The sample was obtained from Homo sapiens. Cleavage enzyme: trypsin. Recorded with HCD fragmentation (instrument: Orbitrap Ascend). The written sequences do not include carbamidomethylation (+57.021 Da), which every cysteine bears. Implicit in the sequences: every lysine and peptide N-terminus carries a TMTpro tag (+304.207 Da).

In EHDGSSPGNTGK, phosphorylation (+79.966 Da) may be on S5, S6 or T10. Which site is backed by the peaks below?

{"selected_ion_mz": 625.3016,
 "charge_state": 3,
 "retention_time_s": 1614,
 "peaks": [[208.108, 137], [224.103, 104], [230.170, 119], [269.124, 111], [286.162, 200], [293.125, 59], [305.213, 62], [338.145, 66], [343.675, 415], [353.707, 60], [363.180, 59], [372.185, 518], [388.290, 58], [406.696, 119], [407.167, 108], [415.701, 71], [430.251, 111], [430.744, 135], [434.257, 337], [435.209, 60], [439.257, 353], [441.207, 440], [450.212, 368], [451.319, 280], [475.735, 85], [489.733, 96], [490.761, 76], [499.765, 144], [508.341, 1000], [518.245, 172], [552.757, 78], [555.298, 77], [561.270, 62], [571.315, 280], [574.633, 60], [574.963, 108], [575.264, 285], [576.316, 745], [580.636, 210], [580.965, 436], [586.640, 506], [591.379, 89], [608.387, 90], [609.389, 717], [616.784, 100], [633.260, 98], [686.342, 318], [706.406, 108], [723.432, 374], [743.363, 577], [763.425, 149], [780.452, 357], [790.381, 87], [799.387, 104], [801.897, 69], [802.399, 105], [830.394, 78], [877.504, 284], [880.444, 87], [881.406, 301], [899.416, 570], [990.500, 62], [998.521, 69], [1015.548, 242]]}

A modification at S6 accounts for b5++ at 415.701 and b5 at 830.394, whereas one at S5 does not. Placement on S6 fits y3 at 609.389, y4 at 723.432 and y5 at 780.452; placement on T10 does not. Modified at S6: EHDGSS[+79.9663]PGNTGK.

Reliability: 95%
Fragment ions: y1 = 451.319 | y2 = 508.341 | y3 = 609.389 | y4 = 723.432 | y5 = 780.452 | y6 = 877.504 | y6++ = 439.257 | b1 = 434.257 | b2 = 571.315 | b2++ = 286.162 | b3 = 686.342 | b3++ = 343.675 | b4 = 743.363 | b4++ = 372.185 | b5 = 830.394 | b5++ = 415.701 | b9++ = 633.260 | y3-H2O = 591.379 | y4-NH3 = 706.406 | y4-NH3++ = 353.707 | y5-NH3 = 763.425 | y6-H2O++ = 430.251 | y6-NH3++ = 430.744 | b4-H2O++ = 363.180 | b5-H2O++ = 406.696 | b6-H3PO4 = 899.416 | b6-H3PO4++ = 450.212 | a5 = 802.399 | int(PGN) = 269.124 | cleaved tag = 305.213